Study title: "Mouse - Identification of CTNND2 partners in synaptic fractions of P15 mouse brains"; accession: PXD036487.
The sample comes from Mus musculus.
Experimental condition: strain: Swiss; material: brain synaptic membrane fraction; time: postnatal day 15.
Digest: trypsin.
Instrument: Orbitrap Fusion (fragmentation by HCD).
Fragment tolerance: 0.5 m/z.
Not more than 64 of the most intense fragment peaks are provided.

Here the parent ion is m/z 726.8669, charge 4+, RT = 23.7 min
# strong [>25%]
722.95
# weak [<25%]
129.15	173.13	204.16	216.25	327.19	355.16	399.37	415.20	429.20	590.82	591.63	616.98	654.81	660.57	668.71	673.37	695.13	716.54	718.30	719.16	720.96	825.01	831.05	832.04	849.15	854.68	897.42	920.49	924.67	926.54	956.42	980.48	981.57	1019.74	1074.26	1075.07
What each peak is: 590.82 y12 2+, 924.67 y18 2+, 616.98 y18 3+, 1074.26 y21 2+ +PTT, 716.54 y21 3+, 831.05 y24 3+ +QSK, 897.42 y26 3+ +QA, 129.15 y1-H2O
Putative IDs:
1. QSQAQSKPTTPEKAELPNGDHAQSGLGK	90%
Mods: none
Monoisotopic mass: 2903.4373 Da
Precursor error: +0.4 ppm
Share of listed intensity explained: 13%
Protein match: Brefeldin A-inhibited guanine nucleotide-exchange protein 2 (Arfgef2, A2A5R2)
Location: 235-262